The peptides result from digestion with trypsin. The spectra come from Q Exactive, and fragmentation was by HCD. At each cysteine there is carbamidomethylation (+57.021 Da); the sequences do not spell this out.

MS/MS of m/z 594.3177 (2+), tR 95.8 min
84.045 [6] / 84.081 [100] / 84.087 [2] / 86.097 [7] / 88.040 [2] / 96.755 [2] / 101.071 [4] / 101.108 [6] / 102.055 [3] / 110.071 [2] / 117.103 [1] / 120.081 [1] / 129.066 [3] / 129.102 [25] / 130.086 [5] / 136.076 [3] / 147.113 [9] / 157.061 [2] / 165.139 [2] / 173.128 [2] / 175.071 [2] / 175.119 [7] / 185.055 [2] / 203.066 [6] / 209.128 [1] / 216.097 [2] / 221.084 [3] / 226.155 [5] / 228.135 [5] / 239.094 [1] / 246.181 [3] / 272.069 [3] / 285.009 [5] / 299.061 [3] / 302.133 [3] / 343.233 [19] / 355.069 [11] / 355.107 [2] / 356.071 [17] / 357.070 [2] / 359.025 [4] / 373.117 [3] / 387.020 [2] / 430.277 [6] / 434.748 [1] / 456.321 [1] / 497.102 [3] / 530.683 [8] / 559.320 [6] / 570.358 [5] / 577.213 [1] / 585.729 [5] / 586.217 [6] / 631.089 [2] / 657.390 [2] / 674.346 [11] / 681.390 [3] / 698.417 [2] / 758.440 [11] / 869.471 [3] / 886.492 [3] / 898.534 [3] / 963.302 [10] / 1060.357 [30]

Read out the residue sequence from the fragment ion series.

Precursor neutral mass is 1186.621 Da (m/z 594.3177, charge state 2+).

y ions read from the C-terminal end; the starting point is water plus a proton (19.018):
y1 147.113: +128.095 = K
y2 246.181: +99.068 = V
y3 343.233: +97.052 = P
y4 456.321: +113.088 = L/I
y6 657.390: +201.069 = tentatively N + S, order unknown
y7 758.440: +101.050 = T
y8 886.492: +128.052 = Q
Taking the last y ion from MH+ leaves 301.14 = an open gap

b series read N-terminus first; origin at a proton (1.007):
b2 203.066: +202.059 = tentatively A + M, or D + S, order unknown
b3 302.133: +99.067 = V

From these steps alone: [gap 202.059]VQT[gap 201.069]LPVK. Any L could be I.

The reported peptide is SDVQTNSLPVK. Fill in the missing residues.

Gap 202.059 -> SD (202.059)
Gap 201.069 -> NS (201.075)
Peptide mass: 1186.619 Da (calculated).

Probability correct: 0.99
Fragment annotation: immonium Q-NH3 = 84.045, immonium K-NH3 = 84.081, immonium L/I = 86.097, immonium D = 88.040, immonium Q = 101.071, immonium K = 101.108, y1-H2O = 129.102, y1-NH3 = 130.086, y1 = 147.113, a2 = 175.071, b2-H2O = 185.055, b2 = 203.066, y2 = 246.181, b3 = 302.133, y3 = 343.233, y8-H2O++ = 434.748, y4 = 456.321, y6 = 657.390, y7 = 758.440, y8-NH3 = 869.471, y8 = 886.492